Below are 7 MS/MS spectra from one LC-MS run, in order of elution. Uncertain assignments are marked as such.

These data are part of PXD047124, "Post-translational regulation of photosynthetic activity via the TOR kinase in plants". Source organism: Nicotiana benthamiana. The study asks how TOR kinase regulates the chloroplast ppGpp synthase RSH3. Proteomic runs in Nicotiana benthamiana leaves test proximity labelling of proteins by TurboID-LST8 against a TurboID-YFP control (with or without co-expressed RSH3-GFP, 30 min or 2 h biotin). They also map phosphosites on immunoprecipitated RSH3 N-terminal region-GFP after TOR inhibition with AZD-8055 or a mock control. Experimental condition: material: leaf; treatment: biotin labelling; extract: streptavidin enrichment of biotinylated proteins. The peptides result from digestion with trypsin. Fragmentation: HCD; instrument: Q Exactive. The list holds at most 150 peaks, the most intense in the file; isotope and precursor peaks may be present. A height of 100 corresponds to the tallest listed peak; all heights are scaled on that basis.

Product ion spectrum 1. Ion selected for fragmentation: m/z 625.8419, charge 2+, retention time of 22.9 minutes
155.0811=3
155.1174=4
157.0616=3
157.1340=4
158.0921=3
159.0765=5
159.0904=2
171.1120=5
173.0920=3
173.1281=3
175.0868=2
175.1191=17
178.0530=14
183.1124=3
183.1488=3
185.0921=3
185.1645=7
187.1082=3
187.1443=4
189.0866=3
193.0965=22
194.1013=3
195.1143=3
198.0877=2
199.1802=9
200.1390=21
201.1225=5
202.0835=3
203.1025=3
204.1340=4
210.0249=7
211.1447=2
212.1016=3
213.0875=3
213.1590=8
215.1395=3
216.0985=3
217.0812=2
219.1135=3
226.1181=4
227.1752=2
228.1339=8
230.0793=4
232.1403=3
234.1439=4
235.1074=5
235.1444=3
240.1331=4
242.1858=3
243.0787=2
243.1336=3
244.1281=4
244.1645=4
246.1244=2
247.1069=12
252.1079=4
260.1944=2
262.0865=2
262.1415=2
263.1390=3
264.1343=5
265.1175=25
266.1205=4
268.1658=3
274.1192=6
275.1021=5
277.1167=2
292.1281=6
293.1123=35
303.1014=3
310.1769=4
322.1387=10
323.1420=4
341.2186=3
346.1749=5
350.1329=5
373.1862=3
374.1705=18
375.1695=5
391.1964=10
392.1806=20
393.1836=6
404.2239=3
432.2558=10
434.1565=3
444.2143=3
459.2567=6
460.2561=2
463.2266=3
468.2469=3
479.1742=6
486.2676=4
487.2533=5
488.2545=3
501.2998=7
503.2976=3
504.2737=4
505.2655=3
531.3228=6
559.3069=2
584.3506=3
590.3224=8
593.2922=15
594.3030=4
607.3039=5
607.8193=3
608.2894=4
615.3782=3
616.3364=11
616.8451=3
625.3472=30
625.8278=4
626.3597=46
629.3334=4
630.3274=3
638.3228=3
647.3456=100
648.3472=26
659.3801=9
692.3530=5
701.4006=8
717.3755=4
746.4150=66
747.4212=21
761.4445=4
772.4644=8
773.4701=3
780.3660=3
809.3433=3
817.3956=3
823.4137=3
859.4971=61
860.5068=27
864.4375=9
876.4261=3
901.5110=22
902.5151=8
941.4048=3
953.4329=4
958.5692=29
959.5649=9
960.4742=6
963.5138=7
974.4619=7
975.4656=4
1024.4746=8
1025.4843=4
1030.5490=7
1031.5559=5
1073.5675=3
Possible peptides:
  Q[Deamidated]YVLVGSAGTVR [secure]
Mass error: +2.1 ppm
Backbone bonds with an ion: 8 of 11
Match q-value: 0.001
Measured neutral mass: 1249.669 Da
Order not shown by the fragments: Q1-Y2, G9-V11
Marked peaks:
158.0921,y(1)-NH3+
159.0765,SA internal
173.1281,TV-CO internal
175.1191,y(1)+
183.1124,TV-H2O internal
185.1645,VL-CO internal
198.0877,GSA-H2O internal
201.1225,TV internal
213.1590,VL internal
216.0985,GSA internal
226.1181,VGS-H2O internal
235.1444,YV-CO internal
244.1281,VGS internal
263.1390,YV internal
265.1175,a(2)+
266.1205,a(2)+ isotope
275.1021,b(2)-H2O+
293.1123,b(2)+
374.1705,b(3)-H2O+
392.1806,b(3)+
393.1836,b(3)+ isotope
432.2558,y(4)+
486.2676,y(5)-NH3+
487.2533,b(4)-H2O+
488.2545,b(4)-H2O+ isotope
503.2976,y(5)+
505.2655,b(4)+
590.3224,y(6)+
629.3334,y(7)-H2O+
647.3456,y(7)+
648.3472,y(7)+ isotope
746.4150,y(8)+
747.4212,y(8)+ isotope
859.4971,y(9)+
860.5068,y(9)+ isotope
958.5692,y(10)+
959.5649,y(10)+ isotope
960.4742,b(10)-NH3+

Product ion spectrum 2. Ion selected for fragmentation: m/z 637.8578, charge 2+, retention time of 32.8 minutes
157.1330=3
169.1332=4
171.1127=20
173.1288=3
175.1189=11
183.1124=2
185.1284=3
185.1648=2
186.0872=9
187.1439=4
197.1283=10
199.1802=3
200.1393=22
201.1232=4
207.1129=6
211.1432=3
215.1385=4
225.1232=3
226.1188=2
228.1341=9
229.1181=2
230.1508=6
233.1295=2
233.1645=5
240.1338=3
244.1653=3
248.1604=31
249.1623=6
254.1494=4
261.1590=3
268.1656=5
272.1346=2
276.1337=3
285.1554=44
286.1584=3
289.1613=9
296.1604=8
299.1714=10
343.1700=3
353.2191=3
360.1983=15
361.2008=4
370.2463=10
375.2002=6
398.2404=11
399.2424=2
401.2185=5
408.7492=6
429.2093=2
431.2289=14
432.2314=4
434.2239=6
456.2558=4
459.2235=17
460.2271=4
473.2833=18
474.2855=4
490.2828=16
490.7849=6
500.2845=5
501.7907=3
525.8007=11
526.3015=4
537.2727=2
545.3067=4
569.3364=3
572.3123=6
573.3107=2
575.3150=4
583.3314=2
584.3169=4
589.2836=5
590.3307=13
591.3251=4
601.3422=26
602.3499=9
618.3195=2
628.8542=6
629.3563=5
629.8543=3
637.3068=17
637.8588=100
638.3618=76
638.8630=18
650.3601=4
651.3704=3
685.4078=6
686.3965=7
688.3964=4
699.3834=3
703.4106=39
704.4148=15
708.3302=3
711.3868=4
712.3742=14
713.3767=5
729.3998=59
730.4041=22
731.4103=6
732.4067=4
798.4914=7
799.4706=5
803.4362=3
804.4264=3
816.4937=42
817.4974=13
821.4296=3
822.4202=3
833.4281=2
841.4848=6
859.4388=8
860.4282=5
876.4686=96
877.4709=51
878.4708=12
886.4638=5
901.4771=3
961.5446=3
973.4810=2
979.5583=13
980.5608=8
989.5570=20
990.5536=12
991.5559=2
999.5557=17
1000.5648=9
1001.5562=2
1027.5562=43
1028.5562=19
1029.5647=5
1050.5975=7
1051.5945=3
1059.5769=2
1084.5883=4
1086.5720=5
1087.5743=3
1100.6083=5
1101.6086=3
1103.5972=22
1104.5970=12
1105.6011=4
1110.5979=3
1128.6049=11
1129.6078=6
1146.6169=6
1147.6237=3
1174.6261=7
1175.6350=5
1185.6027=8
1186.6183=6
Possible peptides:
  VANLFQQLANR at M+1 [secure]
Backbone bonds with an ion: 10 of 10
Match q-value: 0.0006
Measured neutral mass: 1273.701 Da (M+1 peak)
Order not shown by the fragments: none
Marked peaks:
171.1127,b(2)+
175.1189,y(1)+
272.1346,y(2)-NH3+
285.1554,b(3)+
286.1584,b(3)+ isotope
289.1613,y(2)+
299.1714,ANL internal
343.1700,y(3)-NH3+
360.1983,y(3)+
361.2008,y(3)+ isotope
370.2463,a(4)+
375.2002,NLF internal
398.2404,b(4)+
399.2424,b(4)+ isotope
456.2558,y(4)-NH3+
473.2833,y(4)+
474.2855,y(4)+ isotope
545.3067,b(5)+
584.3169,y(5)-NH3+
601.3422,y(5)+
602.3499,y(5)+ isotope
712.3742,y(6)-NH3+
713.3767,y(6)-NH3+ isotope
729.3998,y(6)+
730.4041,y(6)+ isotope
731.4103,y(6)+ 2nd isotope
859.4388,y(7)-NH3+
876.4686,y(7)+
877.4709,y(7)+ isotope
878.4708,y(7)+ 2nd isotope
989.5570,y(8)+
990.5536,y(8)+ isotope
991.5559,y(8)+ 2nd isotope
1086.5720,y(9)-NH3+
1087.5743,y(9)-NH3+ isotope
1103.5972,y(9)+
1104.5970,y(9)+ isotope
1105.6011,y(9)+ 2nd isotope
1174.6261,y(10)+
1175.6350,y(10)+ isotope

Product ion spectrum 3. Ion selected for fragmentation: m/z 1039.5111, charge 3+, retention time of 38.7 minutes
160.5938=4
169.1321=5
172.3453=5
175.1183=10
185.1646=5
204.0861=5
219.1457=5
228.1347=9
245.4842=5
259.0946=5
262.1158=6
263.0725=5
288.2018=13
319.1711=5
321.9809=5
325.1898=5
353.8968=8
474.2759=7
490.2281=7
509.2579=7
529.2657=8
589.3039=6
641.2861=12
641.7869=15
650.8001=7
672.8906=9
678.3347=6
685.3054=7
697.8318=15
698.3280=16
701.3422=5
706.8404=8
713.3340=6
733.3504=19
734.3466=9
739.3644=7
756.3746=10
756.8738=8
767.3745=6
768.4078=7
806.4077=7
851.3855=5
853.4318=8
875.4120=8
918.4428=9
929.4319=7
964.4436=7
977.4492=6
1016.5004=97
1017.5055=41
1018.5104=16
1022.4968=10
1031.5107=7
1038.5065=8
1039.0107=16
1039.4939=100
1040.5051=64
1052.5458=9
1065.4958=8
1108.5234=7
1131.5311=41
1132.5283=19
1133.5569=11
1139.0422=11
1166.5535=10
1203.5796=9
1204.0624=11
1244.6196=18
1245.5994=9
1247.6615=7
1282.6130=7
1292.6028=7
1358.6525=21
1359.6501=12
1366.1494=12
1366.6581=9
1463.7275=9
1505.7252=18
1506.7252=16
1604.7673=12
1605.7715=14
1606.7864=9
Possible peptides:
  ENPSEKDVNQGTLVVFNLDPSVSNEDLR at M+1 [probable]
Backbone bonds with an ion: 11 of 27
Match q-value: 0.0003
Measured neutral mass: 3115.511 Da (M+1 peak)
Order not shown by the fragments: E1-K6, D7-L13, P20-V22, S23-D26
Marked peaks:
175.1183,y(1)+
228.1347,NL internal
288.2018,y(2)+
490.2281,FNLD internal
641.2861,b(12)-H2O++
641.7869,b(12)-NH3++
685.3054,b(6)+
697.8318,b(13)-H2O++
698.3280,b(13)-NH3++
706.8404,b(13)++
733.3504,y(6)+
756.3746,b(14)++
756.8738,b(14)++ isotope
1016.5004,y(9)+
1017.5055,y(9)+ isotope
1018.5104,y(9)+ 2nd isotope
1131.5311,y(10)+
1132.5283,y(10)+ isotope
1133.5569,b(21)-H2O++
1244.6196,y(11)+
1358.6525,y(12)+
1359.6501,y(12)+ isotope
1505.7252,y(13)+
1506.7252,y(13)+ isotope
1604.7673,y(14)+
1605.7715,y(14)+ isotope
1606.7864,y(14)+ 2nd isotope

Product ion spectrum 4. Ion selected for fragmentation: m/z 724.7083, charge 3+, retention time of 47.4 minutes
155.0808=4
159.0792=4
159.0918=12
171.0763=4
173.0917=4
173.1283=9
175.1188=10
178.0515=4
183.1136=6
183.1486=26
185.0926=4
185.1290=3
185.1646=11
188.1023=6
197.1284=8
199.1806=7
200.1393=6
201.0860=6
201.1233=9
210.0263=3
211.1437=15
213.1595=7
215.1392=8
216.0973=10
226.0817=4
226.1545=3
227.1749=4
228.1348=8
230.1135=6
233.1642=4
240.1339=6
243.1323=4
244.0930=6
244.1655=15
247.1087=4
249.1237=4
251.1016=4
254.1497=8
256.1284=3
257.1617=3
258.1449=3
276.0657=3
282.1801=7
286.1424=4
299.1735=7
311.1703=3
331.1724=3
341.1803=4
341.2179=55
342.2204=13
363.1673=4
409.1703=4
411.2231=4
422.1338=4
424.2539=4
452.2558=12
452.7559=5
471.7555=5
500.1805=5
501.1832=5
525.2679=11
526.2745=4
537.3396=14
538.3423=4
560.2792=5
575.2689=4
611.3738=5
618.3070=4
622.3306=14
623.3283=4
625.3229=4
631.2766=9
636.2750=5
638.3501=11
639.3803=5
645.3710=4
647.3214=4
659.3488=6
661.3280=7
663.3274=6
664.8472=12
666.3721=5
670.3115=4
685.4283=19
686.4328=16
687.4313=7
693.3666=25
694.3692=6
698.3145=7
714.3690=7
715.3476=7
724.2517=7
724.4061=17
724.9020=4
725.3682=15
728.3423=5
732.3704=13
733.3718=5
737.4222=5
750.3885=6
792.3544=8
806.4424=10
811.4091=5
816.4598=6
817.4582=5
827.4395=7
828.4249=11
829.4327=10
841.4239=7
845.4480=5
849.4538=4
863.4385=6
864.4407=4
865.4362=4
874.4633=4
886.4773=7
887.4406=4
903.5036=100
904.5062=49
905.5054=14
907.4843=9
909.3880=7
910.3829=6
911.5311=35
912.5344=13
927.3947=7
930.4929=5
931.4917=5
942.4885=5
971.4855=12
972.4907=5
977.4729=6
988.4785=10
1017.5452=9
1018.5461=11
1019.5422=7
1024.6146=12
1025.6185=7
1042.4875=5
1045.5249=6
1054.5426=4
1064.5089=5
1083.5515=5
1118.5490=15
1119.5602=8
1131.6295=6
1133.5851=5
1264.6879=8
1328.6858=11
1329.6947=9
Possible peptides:
  ELC[Carbamidomethyl]DLPLAENIPIAFNSVR at M+1 [uncertain]
  ELC[Carbamidomethyl]DLPLAEN[Deamidated]IPIAFNSVR [uncertain]
A deamidated peptide is hard to tell from a heavier isotope of the unmodified one.
Measured neutral mass: 2171.103 Da (M+1 peak)
Marked peaks under the best match:
175.1188,y(1)+
215.1392,a(2)+
243.1323,b(2)+
257.1617,y(2)-NH3+
282.1801,PLA internal
411.2231,PLAE internal
452.2558,y(8)++
452.7559,y(8)++ isotope
500.1805,b(4)-H2O+
501.1832,b(4)-H2O+ isotope
525.2679,PLAEN internal
526.2745,PLAEN internal isotope
622.3306,y(5)+
623.3283,y(5)+ isotope
631.2766,b(5)+
638.3501,PLAENI internal
693.3666,y(6)+
694.3692,y(6)+ isotope
886.4773,y(8)-NH3+
903.5036,y(8)+
904.5062,y(8)+ isotope
905.5054,y(8)+ 2nd isotope

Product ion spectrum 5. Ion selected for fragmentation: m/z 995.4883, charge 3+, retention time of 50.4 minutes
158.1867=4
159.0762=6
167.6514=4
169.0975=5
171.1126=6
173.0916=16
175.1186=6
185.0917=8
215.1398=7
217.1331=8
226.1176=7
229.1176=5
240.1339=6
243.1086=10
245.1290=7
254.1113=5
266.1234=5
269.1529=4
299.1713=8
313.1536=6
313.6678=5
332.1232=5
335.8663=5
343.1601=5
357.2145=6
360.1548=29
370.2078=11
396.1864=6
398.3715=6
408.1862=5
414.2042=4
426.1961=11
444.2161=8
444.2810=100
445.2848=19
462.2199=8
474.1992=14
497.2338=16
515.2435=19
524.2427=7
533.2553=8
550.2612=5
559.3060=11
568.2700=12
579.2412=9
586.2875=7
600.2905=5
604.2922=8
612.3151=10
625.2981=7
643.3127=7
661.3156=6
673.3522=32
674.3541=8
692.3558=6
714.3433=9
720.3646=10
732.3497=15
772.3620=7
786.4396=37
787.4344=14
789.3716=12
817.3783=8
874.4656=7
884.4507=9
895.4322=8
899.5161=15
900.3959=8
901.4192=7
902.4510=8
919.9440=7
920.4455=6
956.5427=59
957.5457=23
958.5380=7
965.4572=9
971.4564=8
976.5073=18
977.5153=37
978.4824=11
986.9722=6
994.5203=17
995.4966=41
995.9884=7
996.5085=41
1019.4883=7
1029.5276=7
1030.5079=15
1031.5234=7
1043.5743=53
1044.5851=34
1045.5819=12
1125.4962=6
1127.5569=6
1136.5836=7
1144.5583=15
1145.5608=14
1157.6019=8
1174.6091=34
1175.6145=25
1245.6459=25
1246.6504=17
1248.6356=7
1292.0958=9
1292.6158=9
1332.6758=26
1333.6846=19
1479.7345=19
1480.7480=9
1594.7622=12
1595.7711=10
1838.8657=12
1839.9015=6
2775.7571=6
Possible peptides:
  TTSTAAAGAGLQNPFDFSAMSGLLNDPSIK at M+2 [secure]
Backbone bonds with an ion: 21 of 29
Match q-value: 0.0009
Measured neutral mass: 2983.443 Da (M+2 peak)
Order not shown by the fragments: T1-A5, P14-F15, P27-K30
Marked peaks:
159.0762,SA internal
171.1126,GL internal
173.0916,TA internal
185.0917,b(2)-H2O+
217.1331,PF-CO internal
243.1086,QN internal
245.1290,PF internal
299.1713,GLQ internal
343.1601,LND internal
360.1548,PFD internal
370.2078,AGLQ internal
444.2161,b(5)-H2O+
444.2810,y(4)+
445.2848,y(4)+ isotope
462.2199,b(5)+
474.1992,NPFD internal
515.2435,b(6)-H2O+
533.2553,b(6)+
559.3060,y(5)+
586.2875,b(7)-H2O+
604.2922,b(7)+
643.3127,b(8)-H2O+
661.3156,b(8)+
673.3522,y(6)+
674.3541,y(6)+ isotope
714.3433,b(9)-H2O+
732.3497,b(9)+
786.4396,y(7)+
789.3716,b(10)+
874.4656,a(11)+
884.4507,b(11)-H2O+
899.5161,y(8)+
902.4510,b(11)+
919.9440,y(17)++
920.4455,y(17)++ isotope
956.5427,y(9)+
957.5457,y(9)+ isotope
1030.5079,b(12)+
1043.5743,y(10)+
1044.5851,y(10)+ isotope
1045.5819,y(10)+ 2nd isotope
1144.5583,b(13)+
1145.5608,b(13)+ isotope
1157.6019,y(11)-NH3+
1174.6091,y(11)+
1175.6145,y(11)+ isotope
1245.6459,y(12)+
1246.6504,y(12)+ isotope
1332.6758,y(13)+
1333.6846,y(13)+ isotope
1479.7345,y(14)+
1480.7480,y(14)+ isotope
1594.7622,y(15)+
1595.7711,y(15)+ isotope
1838.8657,y(17)+

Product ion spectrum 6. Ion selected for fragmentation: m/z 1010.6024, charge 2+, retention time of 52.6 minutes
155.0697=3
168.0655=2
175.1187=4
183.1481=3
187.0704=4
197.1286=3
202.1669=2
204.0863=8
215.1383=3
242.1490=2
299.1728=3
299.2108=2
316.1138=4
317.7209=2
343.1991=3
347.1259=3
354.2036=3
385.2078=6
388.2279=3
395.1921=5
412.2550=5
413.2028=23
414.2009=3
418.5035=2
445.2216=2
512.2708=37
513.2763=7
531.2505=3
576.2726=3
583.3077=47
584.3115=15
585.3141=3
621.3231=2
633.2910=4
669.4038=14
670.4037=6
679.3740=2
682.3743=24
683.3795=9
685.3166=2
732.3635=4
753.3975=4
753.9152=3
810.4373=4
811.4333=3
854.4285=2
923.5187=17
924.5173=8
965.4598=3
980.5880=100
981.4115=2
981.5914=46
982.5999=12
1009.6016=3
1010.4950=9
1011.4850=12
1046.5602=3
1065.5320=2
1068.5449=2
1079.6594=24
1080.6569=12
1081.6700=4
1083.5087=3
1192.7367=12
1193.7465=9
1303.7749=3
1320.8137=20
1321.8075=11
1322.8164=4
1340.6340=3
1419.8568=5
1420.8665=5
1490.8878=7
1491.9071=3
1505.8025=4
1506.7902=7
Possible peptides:
  QTTVVAVQLVPTLPAINVR at M+1 [favoured]
  Q[Deamidated]TTVVAVQLVPTLPAINVR [outside chance]
A deamidated peptide is hard to tell from a heavier isotope of the unmodified one.
Measured neutral mass: 2019.190 Da (M+1 peak)
Marked peaks under the best match:
175.1187,y(1)+
197.1286,VP internal
215.1383,TL internal
242.1490,QL internal
299.1728,AVQ internal
388.2279,y(3)+
412.2550,AVQL internal
413.2028,b(4)-NH3+
512.2708,b(5)-NH3+
513.2763,b(5)-NH3+ isotope
583.3077,b(6)-NH3+
584.3115,b(6)-NH3+ isotope
585.3141,b(6)-NH3+ 2nd isotope
669.4038,y(6)+
670.4037,y(6)+ isotope
682.3743,b(7)-NH3+
683.3795,b(7)-NH3+ isotope
810.4373,b(8)-NH3+
811.4333,b(8)-NH3+ isotope
923.5187,b(9)-NH3+
924.5173,b(9)-NH3+ isotope
980.5880,y(9)+
981.5914,y(9)+ isotope
982.5999,y(9)+ 2nd isotope
1079.6594,y(10)+
1080.6569,y(10)+ isotope
1192.7367,y(11)+
1193.7465,y(11)+ isotope
1303.7749,y(12)-NH3+
1320.8137,y(12)+
1321.8075,y(12)+ isotope
1322.8164,y(12)+ 2nd isotope
1419.8568,y(13)+
1420.8665,y(13)+ isotope
1490.8878,y(14)+

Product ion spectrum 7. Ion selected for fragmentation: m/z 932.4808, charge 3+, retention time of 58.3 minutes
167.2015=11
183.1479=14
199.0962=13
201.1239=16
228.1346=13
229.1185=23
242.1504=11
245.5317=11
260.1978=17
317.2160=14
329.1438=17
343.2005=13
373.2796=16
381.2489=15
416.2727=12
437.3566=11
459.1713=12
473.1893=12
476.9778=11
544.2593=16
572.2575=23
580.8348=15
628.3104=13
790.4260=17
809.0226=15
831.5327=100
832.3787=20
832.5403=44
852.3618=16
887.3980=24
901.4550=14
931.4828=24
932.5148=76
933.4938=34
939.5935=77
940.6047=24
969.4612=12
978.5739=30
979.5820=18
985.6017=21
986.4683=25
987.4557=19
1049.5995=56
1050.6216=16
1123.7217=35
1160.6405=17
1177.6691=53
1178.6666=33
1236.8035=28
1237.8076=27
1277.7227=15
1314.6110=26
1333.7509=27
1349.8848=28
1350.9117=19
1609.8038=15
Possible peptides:
  IDVDELSDVAQEFGVQAM[Oxidation]PTFLLLK at M+1 [secure]
Backbone bonds with an ion: 13 of 24
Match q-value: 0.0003
Measured neutral mass: 2794.421 Da (M+1 peak)
Order not shown by the fragments: I1-D2, V3-E5, L6-D8, A10-E12, G14-V15, P19-T20, F21-L22, L24-K25
Marked peaks:
201.1239,a(2)+
228.1346,VQ internal
229.1185,b(2)+
260.1978,y(2)+
317.2160,y(5)++
329.1438,AQE internal
373.2796,y(3)+
416.2727,y(7)++
459.1713,DVDE internal
544.2593,a(5)+
572.2575,b(5)+
831.5327,y(7)+
832.5403,y(7)+ isotope
887.3980,b(8)+
978.5739,y(8)+
979.5820,y(8)+ isotope
986.4683,b(9)+
1049.5995,y(9)+
1160.6405,y(10)-NH3+
1177.6691,y(10)+
1178.6666,y(10)+ isotope
1314.6110,b(12)+
1333.7509,y(12)+